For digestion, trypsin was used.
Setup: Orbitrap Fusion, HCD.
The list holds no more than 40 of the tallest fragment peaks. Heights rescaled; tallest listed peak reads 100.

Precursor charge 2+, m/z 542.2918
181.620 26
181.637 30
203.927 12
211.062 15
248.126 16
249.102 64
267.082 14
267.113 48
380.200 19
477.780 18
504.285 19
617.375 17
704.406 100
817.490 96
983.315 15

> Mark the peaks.
m/z 249.10: b2-H2O+
m/z 267.11: b2+
m/z 380.20: b3+
m/z 477.78: y8++
m/z 504.29: y4+
m/z 617.38: y5+
m/z 704.41: y6+
m/z 817.49: y7+

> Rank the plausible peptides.
EHLSLVTER - very strong

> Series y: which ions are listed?
y4, y5, y6, y7 and y8.

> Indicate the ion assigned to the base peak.
Peak m/z 704.406 -> y6+: the last 6 residues (SLVTER), charge 1+.